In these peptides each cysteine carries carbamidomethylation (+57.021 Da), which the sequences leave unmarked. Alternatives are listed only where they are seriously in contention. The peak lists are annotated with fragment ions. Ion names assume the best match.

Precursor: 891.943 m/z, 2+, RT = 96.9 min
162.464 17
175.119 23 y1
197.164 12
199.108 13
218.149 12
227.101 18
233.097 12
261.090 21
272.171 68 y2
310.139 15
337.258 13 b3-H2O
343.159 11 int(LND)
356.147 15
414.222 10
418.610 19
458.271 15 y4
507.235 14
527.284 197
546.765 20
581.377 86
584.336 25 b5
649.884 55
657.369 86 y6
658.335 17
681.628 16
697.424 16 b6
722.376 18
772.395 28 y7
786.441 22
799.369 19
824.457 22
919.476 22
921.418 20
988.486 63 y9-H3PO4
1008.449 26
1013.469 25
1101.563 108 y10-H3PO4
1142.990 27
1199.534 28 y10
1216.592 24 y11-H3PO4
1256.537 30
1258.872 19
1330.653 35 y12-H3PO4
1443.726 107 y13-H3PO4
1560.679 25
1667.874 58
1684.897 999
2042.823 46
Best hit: KILNDLS[+79.9663]FDAQSVPR (firm)
Calculated mass: 1781.8713 Da
Share of listed intensity explained: 25%
Cleavages seen: 7 of 14
Measured neutral mass: 1781.871 Da
Order taken from the database: K1-D5, S7-F8, A10-Q11, S12-V13

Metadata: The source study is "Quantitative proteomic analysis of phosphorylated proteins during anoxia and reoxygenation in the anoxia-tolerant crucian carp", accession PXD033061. Sampled organism(s): Carassius carassius. Conditions of this sample: material: brain; extract: phosphopeptides (TiO2 enrichment). Digested with trypsin. Spectra were acquired on Q Exactive.